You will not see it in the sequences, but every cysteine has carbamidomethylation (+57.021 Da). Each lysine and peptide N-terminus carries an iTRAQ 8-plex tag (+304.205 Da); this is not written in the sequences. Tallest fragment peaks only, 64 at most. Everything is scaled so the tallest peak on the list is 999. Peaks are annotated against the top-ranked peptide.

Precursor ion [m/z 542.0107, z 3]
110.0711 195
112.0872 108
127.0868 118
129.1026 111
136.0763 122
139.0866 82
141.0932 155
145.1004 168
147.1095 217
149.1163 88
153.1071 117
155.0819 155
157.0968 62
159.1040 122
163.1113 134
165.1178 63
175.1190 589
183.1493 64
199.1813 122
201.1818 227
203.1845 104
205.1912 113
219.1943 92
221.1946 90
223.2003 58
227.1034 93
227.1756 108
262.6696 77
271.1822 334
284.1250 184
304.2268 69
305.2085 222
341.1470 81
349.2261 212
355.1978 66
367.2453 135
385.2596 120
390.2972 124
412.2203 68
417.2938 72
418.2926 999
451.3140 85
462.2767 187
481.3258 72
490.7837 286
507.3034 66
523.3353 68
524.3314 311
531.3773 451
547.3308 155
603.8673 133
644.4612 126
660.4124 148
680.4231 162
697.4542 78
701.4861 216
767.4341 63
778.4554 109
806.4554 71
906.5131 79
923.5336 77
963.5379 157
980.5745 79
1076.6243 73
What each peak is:
- y1, 175.1190
- y4(2+), 271.1822
- y6, 697.4542
- y6(2+), 349.2261
- y8, 923.5336
- y8(2+), 462.2767
- y9, 980.5745
- y9(2+), 490.7837
- y10(2+), 547.3308
- y11(2+), 603.8673
- b1, 418.2926
- b2, 531.3773
- b3, 644.4612
- b4, 701.4861
- y4-17, 524.3314
- y4-17(2+), 262.6696
- y6-17, 680.4231
- y8-17, 906.5131
- y9-17, 963.5379
- y10-17, 1076.6243
- a1, 390.2972
- internal-GP-28, 127.0868
- internal-GV-28, 129.1026
- internal-GP, 155.0819
- internal-GV, 157.0968
- internal-LL-28, 199.1813
- internal-PE, 227.1034
- internal-LL, 227.1756
- internal-GPE, 284.1250
- internal-GPEG, 341.1470
- internal-PLR, 367.2453
- imm R-17, 112.0872
Candidate peptides:
  ILLGPEGVPLRR 0.99
Molecular formula: C67[13C]7H130N21[15N]O18
Monoisotopic mass: 1623.0139 Da
Error: -2.2 ppm
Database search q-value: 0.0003
Stretches of unproven order: P5-E6, G7-V8, P9-R11

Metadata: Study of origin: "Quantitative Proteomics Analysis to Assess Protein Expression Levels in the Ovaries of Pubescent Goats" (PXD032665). In terms of species, the sample is from Capra hircus. Sample details: strain: Anhui white goat; material: ovary; itraq mix: prepubertal and pubertal ovaries. Peptides were generated by digestion with trypsin. Source instrument: Q Exactive HF.